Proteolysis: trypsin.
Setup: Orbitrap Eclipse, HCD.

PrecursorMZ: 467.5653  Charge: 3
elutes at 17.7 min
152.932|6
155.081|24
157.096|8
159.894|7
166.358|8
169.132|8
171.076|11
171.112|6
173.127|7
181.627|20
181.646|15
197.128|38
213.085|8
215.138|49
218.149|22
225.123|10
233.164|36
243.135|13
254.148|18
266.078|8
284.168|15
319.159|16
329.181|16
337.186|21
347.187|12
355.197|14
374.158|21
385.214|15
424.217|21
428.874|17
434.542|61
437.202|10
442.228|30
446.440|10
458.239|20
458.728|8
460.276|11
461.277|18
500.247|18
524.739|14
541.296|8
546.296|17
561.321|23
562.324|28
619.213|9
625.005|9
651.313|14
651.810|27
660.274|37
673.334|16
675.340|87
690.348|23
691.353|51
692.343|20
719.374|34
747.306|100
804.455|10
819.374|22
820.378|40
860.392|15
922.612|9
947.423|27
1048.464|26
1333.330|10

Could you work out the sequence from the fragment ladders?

A precursor at m/z 467.5653 with charge 3+ means a neutral mass of 1399.674 Da.

From the C-terminus, the y series, with water plus one proton (19.018) as its origin:
y2 284.168: +265.150 = a gap (could be H + K, in either order)
y3 385.214: +101.046 = T
y4 500.247: +115.033 = D
y5 660.274: +160.027 = C(+57.02)
y6 747.306: +87.032 = S
y7 860.392: +113.086 = L/I
y8 947.423: +87.031 = S
y9 1048.464: +101.041 = T
Gap from the last y ion to MH+: 352.22 = a gap of unknown composition

Take a proton (1.007) as the start and read the b series from the N-terminus:
b2 197.128: +196.121 = a gap (could be P + V, in either order)
b3 254.148: +57.020 = G
b(n) 541.296: +287.148 = a gap (could be M + R, in either order)

Across the two ladders, b 254.148 to the complement of y 1048.464: 99.08 = V

Result: [gap 196.121]GVTSLSC[Carbamidomethyl]DT[gap 265.150], incomplete where a mass is shown. L stands for leucine or isoleucine, which have the same mass.

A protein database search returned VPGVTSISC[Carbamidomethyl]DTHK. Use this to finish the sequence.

VP accounts for the 196.121 gap (calc. 196.121).
HK accounts for the 265.150 gap (calc. 265.154).
Calculated mass 1399.677 Da; observed 1399.674 Da.

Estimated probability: 0.99
Peak labels: 169.132 is a2, 197.128 is b2, 254.148 is b3, 284.168 is y2, 355.197 is internal PGVT, 374.158 is y6^2, 385.214 is y3, 434.542 is y12^3, 442.228 is internal PGVTS, 500.247 is y4, 524.739 is y9^2, 541.296 is b6, 651.313 is y12^2, 660.274 is y5, 747.306 is y6, 860.392 is y7, 947.423 is y8, 1048.464 is y9